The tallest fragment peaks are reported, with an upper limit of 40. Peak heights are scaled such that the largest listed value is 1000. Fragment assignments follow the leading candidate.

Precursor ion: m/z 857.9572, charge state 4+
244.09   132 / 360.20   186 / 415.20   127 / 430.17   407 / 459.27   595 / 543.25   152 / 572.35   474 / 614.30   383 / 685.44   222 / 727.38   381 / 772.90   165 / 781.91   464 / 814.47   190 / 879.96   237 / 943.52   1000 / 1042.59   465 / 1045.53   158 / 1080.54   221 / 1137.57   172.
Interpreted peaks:
y(8)	943.52
y(4)	459.27
y(5)	572.35
y(9)	1042.59
b(14)²⁺	781.91
b(16)²⁺	879.96
y(6)	685.44
b(20)²⁺	1080.54
y(7)	814.47
y(3)	360.20
b(21)²⁺	1137.57
b(14)-H2O²⁺	772.90
b(2)	244.09
Proposed peptide: NEVSIHQTKPVDLTPVDSQANLVEELIVNAR (probable)
PTMs: none
Molecular formula: C148H246N42O51
Mass error: +1.5 ppm
Explained intensity: 74%
Bonds covered: 12 of 30
Observed mass: 3427.800 Da
Residues the ladder does not order: N1-E2, V3-T14, P15-V16, D17-A20, N29-R31

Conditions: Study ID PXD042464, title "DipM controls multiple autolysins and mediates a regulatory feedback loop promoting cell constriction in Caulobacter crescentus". Material from Caulobacter vibrioides was analysed. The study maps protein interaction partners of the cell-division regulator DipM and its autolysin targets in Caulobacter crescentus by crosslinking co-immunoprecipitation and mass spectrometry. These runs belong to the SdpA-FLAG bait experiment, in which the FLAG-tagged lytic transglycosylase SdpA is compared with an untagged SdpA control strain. Experimental condition: strain: NA1000 derivative; material: cells; extract: anti-FLAG co-immunoprecipitation after formaldehyde crosslinking. Proteolysis was carried out with trypsin. The instrument was Q Exactive Plus, and the fragmentation method was HCD.